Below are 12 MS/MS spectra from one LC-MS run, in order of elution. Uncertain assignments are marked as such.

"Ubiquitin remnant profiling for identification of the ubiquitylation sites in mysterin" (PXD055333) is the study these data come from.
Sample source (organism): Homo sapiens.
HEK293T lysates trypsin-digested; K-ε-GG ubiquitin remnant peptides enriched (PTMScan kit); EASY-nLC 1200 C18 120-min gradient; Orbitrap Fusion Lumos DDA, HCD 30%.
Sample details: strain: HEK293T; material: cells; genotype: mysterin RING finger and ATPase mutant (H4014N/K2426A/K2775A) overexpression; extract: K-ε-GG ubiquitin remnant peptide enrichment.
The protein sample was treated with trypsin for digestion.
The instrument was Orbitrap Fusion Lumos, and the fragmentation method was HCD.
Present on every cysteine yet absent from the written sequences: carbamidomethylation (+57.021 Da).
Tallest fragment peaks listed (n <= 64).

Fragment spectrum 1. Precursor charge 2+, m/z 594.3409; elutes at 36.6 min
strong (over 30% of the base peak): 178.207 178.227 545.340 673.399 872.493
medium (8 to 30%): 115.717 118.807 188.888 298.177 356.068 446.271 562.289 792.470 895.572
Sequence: TTIAQQVK[GG]GK
Reliability: very likely, 85%
Runners-up: TTIAQQVKGK[GG], long shot, 5%
These differ only in where the modification sits.
Mods: a diglycine remnant of ubiquitin on K8
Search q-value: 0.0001
Protein match: Vesicle-fusing ATPase (NSF, P46459)
Labelled peaks for the first candidate:
298.177: b3-H2O
446.271: y3
545.340: y4
673.399: y5
872.493: y7

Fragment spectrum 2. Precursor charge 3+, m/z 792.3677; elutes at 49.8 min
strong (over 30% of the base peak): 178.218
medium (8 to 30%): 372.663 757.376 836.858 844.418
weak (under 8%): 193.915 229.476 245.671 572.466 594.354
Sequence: WCDCKLPNSK[GG]QSQDEPLR
Reliability: toss-up, 40%
Runners-up: WCDCK[GG]LPNSKQSQDEPLR, long shot, 15%
These differ only in where the modification sits.
Labelled peaks for the first candidate:
757.376: y6
844.418: y7

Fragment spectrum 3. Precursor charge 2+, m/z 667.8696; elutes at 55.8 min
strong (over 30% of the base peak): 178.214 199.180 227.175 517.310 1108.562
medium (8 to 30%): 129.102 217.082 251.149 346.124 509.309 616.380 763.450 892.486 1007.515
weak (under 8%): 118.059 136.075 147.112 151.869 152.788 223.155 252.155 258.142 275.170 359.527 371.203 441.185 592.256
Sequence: LITDEFVK[GG]QK
Reliability: near certain, 99%
Mods: a diglycine remnant of ubiquitin on K8
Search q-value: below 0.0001
Labelled peaks:
129.102: y1-H2O
147.112: y1
199.180: a2
217.082: int TD
227.175: b2
258.142: y2-NH3
275.170: y2
346.124: int TDE
371.203: int K[GG]Q
517.310: y3
616.380: y4
763.450: y5
892.486: y6
1007.515: y7
1108.562: y8

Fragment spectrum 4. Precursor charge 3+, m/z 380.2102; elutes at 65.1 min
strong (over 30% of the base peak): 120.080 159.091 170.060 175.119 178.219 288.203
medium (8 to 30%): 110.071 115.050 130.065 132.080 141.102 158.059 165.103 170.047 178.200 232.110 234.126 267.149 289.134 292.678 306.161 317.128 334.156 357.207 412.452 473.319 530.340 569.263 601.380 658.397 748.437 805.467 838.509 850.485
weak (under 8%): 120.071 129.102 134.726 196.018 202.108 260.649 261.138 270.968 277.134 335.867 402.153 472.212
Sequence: WFFQK[GG]LR
Reliability: near certain, 99%
Mods: a diglycine remnant of ubiquitin on K5
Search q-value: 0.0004
Protein match: Large ribosomal subunit protein eL27 (RPL27, P61353)
Labelled peaks:
120.080: immonium F
159.091: immonium W
175.119: y1
288.203: y2
306.161: a2
334.156: b2
530.340: y3
658.397: y4
805.467: y5

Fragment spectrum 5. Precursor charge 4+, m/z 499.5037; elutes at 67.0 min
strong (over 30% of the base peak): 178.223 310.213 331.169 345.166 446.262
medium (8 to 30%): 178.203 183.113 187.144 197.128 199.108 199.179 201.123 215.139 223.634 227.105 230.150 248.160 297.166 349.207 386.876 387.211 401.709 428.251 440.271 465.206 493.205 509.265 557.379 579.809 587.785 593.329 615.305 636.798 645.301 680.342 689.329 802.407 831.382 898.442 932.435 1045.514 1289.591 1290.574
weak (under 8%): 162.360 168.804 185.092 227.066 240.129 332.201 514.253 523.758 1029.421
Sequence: KDEK[GG]TDTLEDLFPTTK
Reliability: likely, 65%
Runners-up: K[GG]DEKTDTLEDLFPTTK, long shot, 30%
These differ only in where the modification sits.
Protein match: X-ray repair cross-complementing protein 5 (XRCC5, P13010)
Labelled peaks for the first candidate:
223.634: y4++
227.105: b2-NH3
230.150: y2-H2O
248.160: y2
297.166: y5++
349.207: y3
428.251: y4-H2O
446.262: y4
514.253: b8-H2O++
587.785: b9++
593.329: y5
615.305: b4
645.301: b10++
831.382: b6
932.435: b7
1045.514: b8
1289.591: b10

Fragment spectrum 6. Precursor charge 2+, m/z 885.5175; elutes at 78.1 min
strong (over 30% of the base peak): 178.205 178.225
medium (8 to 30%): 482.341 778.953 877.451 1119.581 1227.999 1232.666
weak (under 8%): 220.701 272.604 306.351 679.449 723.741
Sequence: LTPLILK[GG]PFGNSISR
Reliability: toss-up, 60%
Labelled peaks:
679.449: int PLILK[GG]
877.451: y8
1119.581: y9
1232.666: y10

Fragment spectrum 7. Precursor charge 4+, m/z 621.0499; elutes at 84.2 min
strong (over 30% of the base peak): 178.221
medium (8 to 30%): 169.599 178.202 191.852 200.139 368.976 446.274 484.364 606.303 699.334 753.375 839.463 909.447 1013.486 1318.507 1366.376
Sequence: LCSSPVSMVHLADMLSFCGK[GG]K
Reliability: toss-up, 50%
Runners-up: LCSSPVSMVHLADMLSFCGKK[GG], long shot, 10%
These differ only in where the modification sits.
Labelled peaks for the first candidate:
446.274: y3
606.303: y4
699.334: b13++
753.375: y5

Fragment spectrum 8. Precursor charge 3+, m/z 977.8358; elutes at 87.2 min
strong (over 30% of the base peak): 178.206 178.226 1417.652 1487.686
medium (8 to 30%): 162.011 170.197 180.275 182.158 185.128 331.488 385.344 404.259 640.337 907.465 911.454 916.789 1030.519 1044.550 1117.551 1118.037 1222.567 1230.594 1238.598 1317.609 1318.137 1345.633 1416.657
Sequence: AILSAK[GG]SSTAISSIAADGEFLHELEEK
Reliability: very likely, 90%
Mods: a diglycine remnant of ubiquitin on K6
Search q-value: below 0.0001
Protein match: Nuclear pore complex protein Nup155 (NUP155, O75694)
Labelled peaks:
185.128: b2
1030.519: y19++
1044.550: b10
1117.551: y21++
1230.594: y10
1238.598: y22++
1345.633: y11
1416.657: y12
1417.652: y12 isotope
1487.686: y13

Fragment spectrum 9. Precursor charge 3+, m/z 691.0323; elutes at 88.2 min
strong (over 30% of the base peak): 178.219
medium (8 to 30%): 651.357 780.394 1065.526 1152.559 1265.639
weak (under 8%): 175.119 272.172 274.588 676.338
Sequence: NPPLAEALLSGDLEK[GG]FSR
Reliability: very likely, 90%
Mods: a diglycine remnant of ubiquitin on K15
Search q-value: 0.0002
Protein match: Protein DDI1 homolog 2 (DDI2, Q5TDH0)
Labelled peaks:
175.119: y1
651.357: y4
780.394: y5
1065.526: y8
1152.559: y9
1265.639: y10

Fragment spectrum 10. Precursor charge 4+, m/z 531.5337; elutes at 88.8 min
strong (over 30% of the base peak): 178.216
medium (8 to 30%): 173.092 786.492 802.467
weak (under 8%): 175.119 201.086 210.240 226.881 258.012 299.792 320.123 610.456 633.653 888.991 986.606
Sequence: AEFGDFDIK[GG]TVLQEIKR
Reliability: very likely, 85%
Mods: a diglycine remnant of ubiquitin on K9
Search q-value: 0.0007
Protein match: PHD finger protein 6 (PHF6, Q8IWS0)
Labelled peaks:
173.092: a2
175.119: y1
201.086: b2
320.123: int FGD
786.492: y6
802.467: y12++
986.606: y8

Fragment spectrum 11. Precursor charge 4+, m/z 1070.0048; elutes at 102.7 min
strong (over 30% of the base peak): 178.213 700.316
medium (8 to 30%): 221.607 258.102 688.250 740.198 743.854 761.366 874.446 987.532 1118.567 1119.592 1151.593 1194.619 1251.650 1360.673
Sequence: QLAEEEPMDTDQGNSMLSAIQSEVAK[GG]NQMLIEEEVQK
Reliability: toss-up, 60%
Labelled peaks:
700.316: b6
761.366: y6
874.446: y7
987.532: y8
1118.567: y9
1194.619: y20++
1360.673: y11

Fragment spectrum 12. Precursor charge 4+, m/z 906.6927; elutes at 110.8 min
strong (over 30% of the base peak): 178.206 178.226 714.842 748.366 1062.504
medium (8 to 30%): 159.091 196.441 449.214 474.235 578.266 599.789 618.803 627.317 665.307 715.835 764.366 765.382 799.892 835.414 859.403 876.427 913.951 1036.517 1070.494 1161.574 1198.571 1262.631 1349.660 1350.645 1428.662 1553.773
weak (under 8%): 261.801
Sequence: DK[GG]DGKSPLDGAMVVAASSVQGFSTVWQGLECAAK
Reliability: toss-up, 45%
Runners-up: DKDGK[GG]SPLDGAMVVAASSVQGFSTVWQGLECAAK, toss-up, 45%
These differ only in where the modification sits.
Protein match: Spartin (SPART, Q8N0X7)
Labelled peaks for the first candidate:
159.091: immonium W
449.214: y4
474.235: int STVW
578.266: y5
599.789: b11++
665.307: b12++
714.842: b13++
748.366: y7
764.366: b14++
799.892: b15++
835.414: b16++
859.403: y8-NH3
876.427: y8
1062.504: y9
1070.494: b9
1161.574: y10
1198.571: b11
1262.631: y11
1349.660: y12
1428.662: b13